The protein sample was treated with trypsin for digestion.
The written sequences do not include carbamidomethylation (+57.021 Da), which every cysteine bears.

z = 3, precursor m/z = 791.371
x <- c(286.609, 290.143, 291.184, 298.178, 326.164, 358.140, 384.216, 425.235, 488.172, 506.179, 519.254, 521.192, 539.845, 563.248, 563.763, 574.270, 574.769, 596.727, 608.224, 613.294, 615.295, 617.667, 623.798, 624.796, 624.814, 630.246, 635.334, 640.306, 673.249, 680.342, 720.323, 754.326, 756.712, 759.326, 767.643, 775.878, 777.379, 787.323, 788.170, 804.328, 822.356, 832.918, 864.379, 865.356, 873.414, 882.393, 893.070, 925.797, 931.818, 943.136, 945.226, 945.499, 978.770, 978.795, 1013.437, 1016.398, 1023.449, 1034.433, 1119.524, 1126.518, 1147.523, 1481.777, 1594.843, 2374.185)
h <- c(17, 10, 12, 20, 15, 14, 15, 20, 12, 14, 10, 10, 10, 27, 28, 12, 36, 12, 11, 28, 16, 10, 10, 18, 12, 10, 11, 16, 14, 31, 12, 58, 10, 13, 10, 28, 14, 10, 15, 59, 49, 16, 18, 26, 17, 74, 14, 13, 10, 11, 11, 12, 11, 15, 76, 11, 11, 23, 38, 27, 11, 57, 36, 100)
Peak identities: 754.33 is y6+, 882.39 is y7+ +Q, 1013.44 is y8+ +M, 1126.52 is y9+ +L, 563.76 is y9++, 613.29 is y10++ +V, 775.88 is y13++ +PDI, 358.14 is b4+, 521.19 is b5+ +Y, 608.22 is b6+ +S, 822.36 is b8+ +TL, 1034.43 is b10+ +PD, 1147.52 is b11+ +I, 864.38 is y7-H2O+, 865.36 is y7-NH3+, 1119.52 is a11+, 425.24 is int(PDIV)
Likeliest peptide: NAGDYSTLPDIVLMQDNSYQK
How sure: 0.99
Modifications: none
Calculated mass: 2371.1002 Da
Precursor neutral mass: 2371.091 Da
Termini: one end was not made by the enzyme
Order not shown by the fragments: N1-D4, T7-L8, P9-D10, D16-K21